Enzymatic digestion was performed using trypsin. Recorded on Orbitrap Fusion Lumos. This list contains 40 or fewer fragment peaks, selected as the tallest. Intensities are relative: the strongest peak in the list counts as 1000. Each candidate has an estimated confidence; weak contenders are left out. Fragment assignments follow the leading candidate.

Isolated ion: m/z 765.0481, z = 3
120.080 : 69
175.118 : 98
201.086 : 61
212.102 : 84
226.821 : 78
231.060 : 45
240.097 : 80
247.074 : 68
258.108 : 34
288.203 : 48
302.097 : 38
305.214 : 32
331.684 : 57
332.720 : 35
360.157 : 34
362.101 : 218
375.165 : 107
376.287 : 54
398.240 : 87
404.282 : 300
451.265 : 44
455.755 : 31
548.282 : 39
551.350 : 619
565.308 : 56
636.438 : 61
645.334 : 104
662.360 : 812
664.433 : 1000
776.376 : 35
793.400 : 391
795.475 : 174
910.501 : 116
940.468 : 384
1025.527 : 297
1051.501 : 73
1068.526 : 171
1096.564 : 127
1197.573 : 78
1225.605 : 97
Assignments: imm. F 120.080; y1 175.118; internal AE 201.086; internal PN 212.102; internal DD 231.060; internal EQ-H2O 240.097; internal MD 247.074; internal EQ 258.108; y2 288.203; internal DDA 302.097; cleaved tag 305.214; y5^2 331.684; internal IMD 360.157; internal MDD 362.101; internal PNY 375.165; a1 376.287; b1 404.282; y3 451.265; y4-NH3 548.282; b2 551.350; y4 565.308; a3 636.438; y5-NH3 645.334; y5 662.360; b3 664.433; y6-NH3 776.376; y6 793.400; b4 795.475; b5 910.501; y7 940.468; b6 1025.527; y8-NH3 1051.501; y8 1068.526; b7 1096.564; y9 1197.573; b8 1225.605
Proposed sequence: [TMTpro]-VFIMDDAEQFMPNYLR
Match confidence: very strong, 99%
Runners-up: none
Molecular formula: C98[13C]7H158N22[15N]2O29S2
Calculated mass: 2292.1244 Da
Explained intensity: 96%
Bonds covered: 15 of 15
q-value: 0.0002
Measured neutral mass: 2292.122 Da
Residues whose order the peaks leave open: none